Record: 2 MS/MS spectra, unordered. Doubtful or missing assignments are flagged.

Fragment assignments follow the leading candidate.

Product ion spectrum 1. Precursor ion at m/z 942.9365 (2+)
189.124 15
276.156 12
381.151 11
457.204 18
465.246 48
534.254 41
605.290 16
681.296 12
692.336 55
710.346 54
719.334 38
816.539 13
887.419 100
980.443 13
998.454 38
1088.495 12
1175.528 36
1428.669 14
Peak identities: 189.12 y2 +GL | 276.16 y3 +S | 534.25 y7 | 605.29 y8 +A | 719.33 y10 +GG | 887.42 y12 +PA | 1088.50 y15 +GGS | 1175.53 y16 +S | 1428.67 y19 +PGV | 457.20 b6 | 710.35 b9 +PGV | 998.45 b13 | 692.34 b9-H2O | 980.44 b13-H2O | 465.25 int PGGPGV
Matches:
1. TGSPGGPGVSGGSPAGGAGGGSSGL	very likely, 90%
Termini: one end was not made by the enzyme; Residues whose order the peaks leave open: T1-G6, P7-V9, G11-S13, P14-A15, G19-S22, G24-L25

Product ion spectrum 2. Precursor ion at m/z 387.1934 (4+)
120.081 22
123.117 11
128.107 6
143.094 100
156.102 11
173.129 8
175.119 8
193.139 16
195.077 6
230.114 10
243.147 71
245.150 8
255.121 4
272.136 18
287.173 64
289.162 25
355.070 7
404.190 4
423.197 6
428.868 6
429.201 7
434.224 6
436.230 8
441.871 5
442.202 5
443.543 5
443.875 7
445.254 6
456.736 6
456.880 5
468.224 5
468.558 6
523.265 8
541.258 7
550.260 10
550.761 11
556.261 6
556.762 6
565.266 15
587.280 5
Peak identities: 175.12 y1 +R | 289.16 y2 +N | 445.25 y3 +R | 230.11 b2 +QT | 272.14 y2-NH3 | 442.20 b4-NH3
Matches:
1. QTTQDAPEEVRNR at M+2	long shot, 35%

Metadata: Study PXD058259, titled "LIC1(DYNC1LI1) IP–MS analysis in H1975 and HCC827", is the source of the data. The sample was obtained from Homo sapiens. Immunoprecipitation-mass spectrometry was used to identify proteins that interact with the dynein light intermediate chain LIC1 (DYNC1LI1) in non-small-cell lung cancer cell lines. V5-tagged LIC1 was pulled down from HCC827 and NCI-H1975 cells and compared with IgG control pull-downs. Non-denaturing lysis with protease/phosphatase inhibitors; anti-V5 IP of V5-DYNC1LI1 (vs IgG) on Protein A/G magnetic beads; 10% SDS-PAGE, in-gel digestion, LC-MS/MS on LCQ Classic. Experimental condition: strain: HCC827; material: cell lysate immunoprecipitate; extract: anti-V5 immunoprecipitation, in-gel digest. Enzyme used for proteolysis: trypsin. Peptides were fragmented with HCD.